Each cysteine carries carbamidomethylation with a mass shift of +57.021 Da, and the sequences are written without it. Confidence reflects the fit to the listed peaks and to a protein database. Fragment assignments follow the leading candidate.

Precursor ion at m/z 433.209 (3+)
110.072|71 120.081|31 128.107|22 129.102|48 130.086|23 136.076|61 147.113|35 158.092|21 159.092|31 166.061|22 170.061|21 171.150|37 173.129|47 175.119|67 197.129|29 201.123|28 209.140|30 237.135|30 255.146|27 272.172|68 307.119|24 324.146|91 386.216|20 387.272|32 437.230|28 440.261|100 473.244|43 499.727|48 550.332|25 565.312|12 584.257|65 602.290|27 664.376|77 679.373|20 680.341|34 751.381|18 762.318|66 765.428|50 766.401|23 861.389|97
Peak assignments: y1 = 175.119; y2 = 272.172; y3 = 386.216; y4 = 473.244; y5 = 602.290; y6 = 762.318; y7 = 861.389; y8++ = 499.727; b3 = 437.230; y1-NH3 = 158.092; y2-NH3 = 255.146; y9-NH3++ = 584.257; int. HV-CO = 209.140; int. HV = 237.135; int. WH = 324.146; imm(H) = 110.072; imm(W) = 159.092
Best match: IWHVCESNPR (prob. 99%)
Theoretical neutral mass: 1296.6033 Da
Bond coverage: 8 of 9
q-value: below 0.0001
Source protein: PROP1-like PPR domain-containing protein (LOC778342, A0A3Q7J6U5)
Taxon: Solanum lycopersicum
Residues the ladder does not order: I1-W2

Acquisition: The sample analysed here came from Solanum lycopersicum. Sample conditions: strain: Micro-Tom; material: stamens from 10 mm floral buds. The proteins underwent trypsin digestion. The instrument in this experiment was Q Exactive.